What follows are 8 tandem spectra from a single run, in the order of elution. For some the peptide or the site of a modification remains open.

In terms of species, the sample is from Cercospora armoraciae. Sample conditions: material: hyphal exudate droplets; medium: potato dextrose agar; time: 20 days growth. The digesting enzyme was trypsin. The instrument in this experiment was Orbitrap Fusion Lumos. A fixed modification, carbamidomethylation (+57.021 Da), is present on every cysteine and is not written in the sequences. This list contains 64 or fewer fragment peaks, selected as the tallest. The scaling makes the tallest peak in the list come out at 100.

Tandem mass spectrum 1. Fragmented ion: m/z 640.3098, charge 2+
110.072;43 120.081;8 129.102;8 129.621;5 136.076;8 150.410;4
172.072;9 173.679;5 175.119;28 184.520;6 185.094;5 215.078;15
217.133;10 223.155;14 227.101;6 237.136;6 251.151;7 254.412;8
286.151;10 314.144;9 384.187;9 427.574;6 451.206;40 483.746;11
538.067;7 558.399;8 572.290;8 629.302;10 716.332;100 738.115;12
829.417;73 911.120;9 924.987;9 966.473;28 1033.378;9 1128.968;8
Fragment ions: 175.119: y1, 629.302: y6, 716.332: y7, 829.417: y8, 966.473: y9, 483.746: y9 2+, 215.078: b2, 314.144: b3, 451.206: b4, 384.187: y3-NH3, 286.151: a3, 172.072: internal GN, 223.155: internal HI-CO, 237.136: internal VH, 251.151: internal HI, 110.072: imm(H)
Top candidate: [Carbamyl]-GNVHISGGNPER (confidence 85%)
Formula: C51H82N20O19
Mass error: -1.1 ppm
Share of listed intensity explained: 74%
Order not shown by the fragments: G1-N2, G7-E11

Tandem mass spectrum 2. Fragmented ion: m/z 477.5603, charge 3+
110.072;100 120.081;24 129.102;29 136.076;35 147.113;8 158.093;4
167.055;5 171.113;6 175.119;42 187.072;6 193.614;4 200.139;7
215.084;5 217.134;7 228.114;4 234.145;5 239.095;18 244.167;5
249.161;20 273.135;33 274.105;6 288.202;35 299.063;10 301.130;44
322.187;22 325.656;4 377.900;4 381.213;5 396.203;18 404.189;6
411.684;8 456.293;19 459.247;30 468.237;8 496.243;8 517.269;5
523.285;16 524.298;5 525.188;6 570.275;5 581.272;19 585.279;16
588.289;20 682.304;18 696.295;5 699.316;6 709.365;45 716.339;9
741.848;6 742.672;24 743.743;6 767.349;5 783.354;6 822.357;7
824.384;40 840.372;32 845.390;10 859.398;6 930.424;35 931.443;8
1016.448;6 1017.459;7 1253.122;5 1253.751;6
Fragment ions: 175.119: y1, 322.187: y2, 459.247: y3, 588.289: y4, 845.390: y6, 1016.448: y8, 301.130: b2, 585.279: b5, 158.093: y1-NH3, 570.275: y4-H2O, 699.316: y5-NH3, 396.203: b3-H2O, 273.135: a2, 171.113: internal IG, 110.072: imm(H), 120.081: imm(F), 136.076: imm(Y), 1017.459: y8 isotope
Top candidate: HYIGNEQEHFR selected as M+1 (confidence 99%)
Formula: C63H88N20O19
Share of listed intensity explained: 44%
Order not shown by the fragments: H1-Y2, G4-N5, E6-Q7

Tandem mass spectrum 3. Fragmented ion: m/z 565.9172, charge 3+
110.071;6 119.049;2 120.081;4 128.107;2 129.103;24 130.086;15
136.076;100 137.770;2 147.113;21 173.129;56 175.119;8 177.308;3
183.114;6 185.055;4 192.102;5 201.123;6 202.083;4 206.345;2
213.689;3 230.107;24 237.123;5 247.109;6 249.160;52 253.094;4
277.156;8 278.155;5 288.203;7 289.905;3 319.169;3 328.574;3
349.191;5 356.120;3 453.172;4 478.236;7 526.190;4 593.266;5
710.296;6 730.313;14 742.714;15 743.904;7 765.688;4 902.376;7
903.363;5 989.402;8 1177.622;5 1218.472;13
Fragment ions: 147.113: y1, 278.155: y2, 349.191: y3, 478.236: y4, 593.266: y5, 730.313: y6, 902.376: y8, 989.402: y9, 1218.472: y11, 277.156: b2, 129.103: y1-H2O, 130.086: y1-NH3, 249.160: a2, 173.129: internal TV-CO, 183.114: internal TV-H2O, 201.123: internal TV, 202.083: internal NS, 253.094: internal DH, 453.172: internal HDEA, 110.071: imm(H), 136.076: imm(Y)
Top candidate: IYTVDNSGDHDEAMK selected as M+1 (confidence 99%)
Formula: C70H107N19O28S
Share of listed intensity explained: 73%
Order not shown by the fragments: I1-Y2, T3-V4, D5-N6, G8-D9

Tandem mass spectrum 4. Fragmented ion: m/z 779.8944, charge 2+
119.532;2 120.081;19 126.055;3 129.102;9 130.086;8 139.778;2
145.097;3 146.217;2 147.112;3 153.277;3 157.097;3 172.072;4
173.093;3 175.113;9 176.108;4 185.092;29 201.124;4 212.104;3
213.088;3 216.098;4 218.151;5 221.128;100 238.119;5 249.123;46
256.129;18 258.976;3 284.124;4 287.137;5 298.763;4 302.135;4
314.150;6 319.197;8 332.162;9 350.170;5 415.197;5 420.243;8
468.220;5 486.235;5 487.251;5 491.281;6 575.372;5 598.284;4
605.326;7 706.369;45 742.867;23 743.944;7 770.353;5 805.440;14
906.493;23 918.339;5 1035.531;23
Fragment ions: 147.112: y1, 218.151: y2, 319.197: y3, 420.243: y4, 491.281: y5, 605.326: y6, 706.369: y7, 805.440: y8, 906.493: y9, 1035.531: y10, 249.123: b2, 350.170: b3, 129.102: y1-H2O, 130.086: y1-NH3, 201.124: y2-NH3, 332.162: b3-H2O, 221.128: a2, 145.097: internal TA-CO, 173.093: internal TA, 216.098: internal TN, 284.124: internal TAE-H2O, 287.137: internal TNA, 302.135: internal TAE, 120.081: imm(F)
Top candidate: TFTTAETVTNATTAK selected as M+2 (confidence 99%)
Formula: C66H109N17O26
Share of listed intensity explained: 68%
Order not shown by the fragments: T1-F2, T4-A5

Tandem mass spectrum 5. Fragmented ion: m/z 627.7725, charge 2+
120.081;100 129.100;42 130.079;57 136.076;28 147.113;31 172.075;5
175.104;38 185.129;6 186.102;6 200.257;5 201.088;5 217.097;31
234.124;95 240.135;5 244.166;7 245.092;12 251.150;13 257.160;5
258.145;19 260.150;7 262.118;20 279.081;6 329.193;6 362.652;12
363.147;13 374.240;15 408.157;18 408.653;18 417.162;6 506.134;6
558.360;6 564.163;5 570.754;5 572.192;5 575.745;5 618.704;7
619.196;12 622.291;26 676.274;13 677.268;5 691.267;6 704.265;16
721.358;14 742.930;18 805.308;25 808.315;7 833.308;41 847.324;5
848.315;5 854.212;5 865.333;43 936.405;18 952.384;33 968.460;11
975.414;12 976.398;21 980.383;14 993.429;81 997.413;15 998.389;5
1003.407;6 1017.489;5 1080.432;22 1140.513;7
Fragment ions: 147.113: y1, 936.405: y7, 993.429: y8, 1140.513: y9, 570.754: y9 2+, 262.118: b2, 704.265: b6, 833.308: b7, 980.383: b8, 257.160: y2-H2O, 258.145: y2-NH3, 975.414: y8-H2O, 976.398: y8-NH3, 245.092: b2-NH3, 234.124: a2, 676.274: a6, 805.308: a7, 952.384: a8, 120.081: imm(F)
Top candidate: NFGSFEEFQK, carrying a sodium ion in place of a proton (+21.982 Da) at an undetermined site (confidence 90%)

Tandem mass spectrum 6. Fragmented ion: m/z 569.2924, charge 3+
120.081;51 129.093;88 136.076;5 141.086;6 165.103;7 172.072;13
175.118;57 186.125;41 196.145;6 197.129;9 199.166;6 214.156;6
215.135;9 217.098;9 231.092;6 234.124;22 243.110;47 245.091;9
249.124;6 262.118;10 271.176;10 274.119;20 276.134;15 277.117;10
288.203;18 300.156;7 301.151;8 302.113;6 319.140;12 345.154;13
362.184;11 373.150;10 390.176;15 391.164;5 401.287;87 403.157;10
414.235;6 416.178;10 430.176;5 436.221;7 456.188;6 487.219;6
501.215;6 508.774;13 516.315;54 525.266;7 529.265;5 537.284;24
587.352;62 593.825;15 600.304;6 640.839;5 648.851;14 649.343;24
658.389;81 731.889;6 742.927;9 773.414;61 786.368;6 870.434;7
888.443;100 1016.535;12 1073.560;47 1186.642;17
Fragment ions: 175.118: y1, 288.203: y2, 401.287: y3, 516.315: y4, 587.352: y5, 658.389: y6, 773.414: y7, 888.443: y8, 1016.535: y9, 508.774: y9 2+, 1073.560: y10, 537.284: y10 2+, 1186.642: y11, 593.825: y11 2+, 391.164: b4, 271.176: y2-NH3, 870.434: y8-H2O, 648.851: y12-H2O 2+, 649.343: y12-NH3 2+, 373.150: b4-H2O, 186.125: internal GK, 276.134: internal FQ, 300.156: internal ADL, 301.151: internal GKD, 414.235: internal LGKD, 416.178: internal GKDD, 120.081: imm(F)
Top candidate: AGDFQLGKDDAADLIR selected as M+1 (confidence 99%)
Formula: C73H117N21O26
Share of listed intensity explained: 66%
Order not shown by the fragments: A1-F4

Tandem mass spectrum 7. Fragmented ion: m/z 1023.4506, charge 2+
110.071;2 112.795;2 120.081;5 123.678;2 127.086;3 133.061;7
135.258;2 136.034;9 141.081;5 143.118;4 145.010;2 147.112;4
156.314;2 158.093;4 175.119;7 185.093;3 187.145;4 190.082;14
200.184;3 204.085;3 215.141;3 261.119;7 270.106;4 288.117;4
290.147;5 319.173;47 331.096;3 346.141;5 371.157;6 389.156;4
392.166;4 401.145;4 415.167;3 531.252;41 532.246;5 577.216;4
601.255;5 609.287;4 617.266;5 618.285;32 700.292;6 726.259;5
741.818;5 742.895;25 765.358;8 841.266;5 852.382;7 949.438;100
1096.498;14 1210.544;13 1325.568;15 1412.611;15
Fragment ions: 175.119: y1, 319.173: y3, 531.252: y5, 618.285: y6, 765.358: y7, 852.382: y8, 949.438: y9, 1096.498: y10, 1210.544: y11, 1325.568: y12, 1412.611: y13, 215.141: b2, 158.093: y1-NH3, 601.255: y6-NH3, 187.145: a2, 185.093: internal PS, 270.106: internal PDG, 288.117: internal TEG, 120.081: imm(F)
Top candidate: LTEGTMSDNFPSFSPDGSR selected as M+1 (confidence 99%)
Formula: C86H129N23O33S
Share of listed intensity explained: 66%
Order not shown by the fragments: L1-T2, E3-M6, P15-D16, G17-S18

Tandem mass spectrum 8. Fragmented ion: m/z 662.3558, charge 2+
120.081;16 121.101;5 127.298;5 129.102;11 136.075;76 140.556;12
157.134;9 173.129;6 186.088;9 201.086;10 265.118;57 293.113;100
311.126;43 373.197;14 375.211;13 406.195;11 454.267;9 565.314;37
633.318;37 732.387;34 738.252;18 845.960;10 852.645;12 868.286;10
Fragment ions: 633.318: y6, 732.387: y7, 293.113: b2, 406.195: b3, 129.102: y1-H2O, 265.118: a2, 186.088: internal GQ, 201.086: internal AE, 136.075: imm(Y)
Top candidate: YEIAIVGQAETK selected as M+2 (confidence 80%)